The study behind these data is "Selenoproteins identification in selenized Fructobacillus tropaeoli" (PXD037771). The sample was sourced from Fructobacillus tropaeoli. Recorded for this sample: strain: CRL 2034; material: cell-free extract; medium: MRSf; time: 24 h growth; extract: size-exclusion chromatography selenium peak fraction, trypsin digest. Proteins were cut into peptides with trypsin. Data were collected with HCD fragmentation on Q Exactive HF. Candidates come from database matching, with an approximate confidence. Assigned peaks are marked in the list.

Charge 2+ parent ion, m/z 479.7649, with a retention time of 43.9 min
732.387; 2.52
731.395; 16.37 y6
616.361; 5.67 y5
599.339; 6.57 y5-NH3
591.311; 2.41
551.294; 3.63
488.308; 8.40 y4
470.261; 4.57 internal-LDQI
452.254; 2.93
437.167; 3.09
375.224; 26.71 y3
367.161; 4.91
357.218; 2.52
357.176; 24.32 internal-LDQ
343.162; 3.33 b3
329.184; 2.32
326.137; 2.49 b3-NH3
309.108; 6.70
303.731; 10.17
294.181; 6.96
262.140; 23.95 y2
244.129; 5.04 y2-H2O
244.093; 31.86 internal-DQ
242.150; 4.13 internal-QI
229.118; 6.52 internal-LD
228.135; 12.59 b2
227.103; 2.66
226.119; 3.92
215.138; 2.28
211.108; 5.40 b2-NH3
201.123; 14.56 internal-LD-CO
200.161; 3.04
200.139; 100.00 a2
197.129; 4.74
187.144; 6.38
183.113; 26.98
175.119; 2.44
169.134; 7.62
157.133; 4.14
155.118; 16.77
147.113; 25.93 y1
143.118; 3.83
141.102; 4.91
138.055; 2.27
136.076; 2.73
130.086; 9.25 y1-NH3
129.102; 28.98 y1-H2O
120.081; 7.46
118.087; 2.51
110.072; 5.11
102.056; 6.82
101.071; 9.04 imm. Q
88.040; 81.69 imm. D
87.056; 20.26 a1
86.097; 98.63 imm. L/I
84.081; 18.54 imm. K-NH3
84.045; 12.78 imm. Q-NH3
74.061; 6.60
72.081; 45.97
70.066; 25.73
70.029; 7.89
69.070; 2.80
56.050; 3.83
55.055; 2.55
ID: NLDQILDK, 99%
Modified residues: none
Error: +2.2 ppm
Matched intensity: 70%
Bond coverage: 6 of 7
Protein match: GTP-binding protein YqeH (FTRO_0060290, A0A3F3HGW9)
Residues: 174-181
Species: Fructobacillus tropaeoli
Neutral mass: 957.515 Da
Residues the ladder does not order: N1-L2